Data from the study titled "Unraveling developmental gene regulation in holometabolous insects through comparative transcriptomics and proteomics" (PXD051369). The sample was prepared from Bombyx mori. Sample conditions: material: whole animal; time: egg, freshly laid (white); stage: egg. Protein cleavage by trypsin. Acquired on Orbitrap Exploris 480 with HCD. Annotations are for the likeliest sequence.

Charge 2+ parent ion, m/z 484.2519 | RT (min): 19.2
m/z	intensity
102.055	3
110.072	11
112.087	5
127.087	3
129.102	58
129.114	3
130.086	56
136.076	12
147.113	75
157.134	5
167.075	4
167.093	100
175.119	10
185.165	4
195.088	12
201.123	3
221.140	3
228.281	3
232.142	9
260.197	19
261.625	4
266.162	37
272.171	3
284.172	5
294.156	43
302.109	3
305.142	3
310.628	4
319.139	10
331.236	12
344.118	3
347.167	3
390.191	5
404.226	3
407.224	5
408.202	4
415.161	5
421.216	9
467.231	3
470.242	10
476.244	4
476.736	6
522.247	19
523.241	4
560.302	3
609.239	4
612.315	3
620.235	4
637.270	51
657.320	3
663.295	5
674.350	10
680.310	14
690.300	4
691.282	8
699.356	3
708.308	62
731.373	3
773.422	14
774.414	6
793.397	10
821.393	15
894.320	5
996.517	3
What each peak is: 110.072 [imm H]; 129.102 [y1-H2O]; 130.086 [y1-NH3]; 147.113 [y1]; 167.093 [a1]; 195.088 [b1]; 260.197 [y2]; 261.625 [b4^2]; 266.162 [a2]; 294.156 [b2]; 310.628 [b5-NH3^2]; 319.139 [b5^2]; 331.236 [y3]; 344.118 [internal-NND]; 390.191 [b3-H2O]; 408.202 [b3]; 415.161 [internal-NNDA]; 522.247 [b4]; 560.302 [y5]; 637.270 [b5]; 657.320 [y6-NH3]; 674.350 [y6]; 680.310 [a6]; 690.300 [b6-H2O]; 691.282 [b6-NH3]; 708.308 [b6]; 773.422 [y7]; 793.397 [a7]; 821.393 [b7]
Peptide candidates:
#1 [+57.0215]-HVNNDALK (tentative, 45%)
#2 H[+57.0215]VNNDALK (tentative, 45%)
Neutral mass: 966.489 Da